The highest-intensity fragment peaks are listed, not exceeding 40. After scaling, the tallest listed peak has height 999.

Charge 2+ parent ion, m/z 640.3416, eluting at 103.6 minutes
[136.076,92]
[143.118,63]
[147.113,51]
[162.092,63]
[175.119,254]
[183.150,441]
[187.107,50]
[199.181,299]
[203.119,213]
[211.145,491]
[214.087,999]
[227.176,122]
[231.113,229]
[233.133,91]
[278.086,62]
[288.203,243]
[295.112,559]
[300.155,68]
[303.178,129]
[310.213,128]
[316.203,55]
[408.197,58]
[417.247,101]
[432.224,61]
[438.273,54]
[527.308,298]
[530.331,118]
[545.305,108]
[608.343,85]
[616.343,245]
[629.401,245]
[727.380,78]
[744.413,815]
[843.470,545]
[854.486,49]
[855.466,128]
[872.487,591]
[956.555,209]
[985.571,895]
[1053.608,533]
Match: FM(ox)IQDVIELR (confidence 0.99)
Formula: C57H94N14O17S
Calculated mass: 1278.6642 Da
Bonds covered: 7 of 9
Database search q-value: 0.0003
Precursor neutral mass: 1278.669 Da
Residues whose order the peaks leave open: F1-M2, Q4-D5
What each peak is:
[136.076,92] "n/a"
[143.118,63] "n/a"
[147.113,51] "n/a"
[162.092,63] "n/a"
[175.119,254] "y1"
[183.150,441] "n/a"
[187.107,50] "n/a"
[199.181,299] "n/a"
[203.119,213] "n/a"
[211.145,491] "n/a"
[214.087,999] "n/a"
[227.176,122] "n/a"
[231.113,229] "b2-CH4SO"
[233.133,91] "n/a"
[278.086,62] "n/a"
[288.203,243] "y2"
[295.112,559] "b2"
[300.155,68] "n/a"
[303.178,129] "n/a"
[310.213,128] "n/a"
[316.203,55] "n/a"
[408.197,58] "b3"
[417.247,101] "y3"
[432.224,61] "n/a"
[438.273,54] "n/a"
[527.308,298] "n/a"
[530.331,118] "y4"
[545.305,108] "n/a"
[608.343,85] "precursor-CH4SO++"
[616.343,245] "n/a"
[629.401,245] "y5"
[727.380,78] "n/a"
[744.413,815] "n/a"
[843.470,545] "n/a"
[854.486,49] "n/a"
[855.466,128] "y7-NH3"
[872.487,591] "y7"
[956.555,209] "n/a"
[985.571,895] "y8"
[1053.608,533] "n/a"
Looks chimeric with: ILPLVQAIEQR (2+), giving 227.176: b2 | 303.178: y2 | 432.224: y3 | 545.305: y4 | 616.343: y5 | 843.470: y7 | 956.555: y8 | 1053.608: y9

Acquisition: The analysed material came from Bombyx mori. Experimental condition: material: whole animal; time: pupa, day 3 post-pupation; stage: pupa. Digestion of the proteins employed trypsin. Acquisition details: instrument Orbitrap Exploris 480, fragmentation HCD.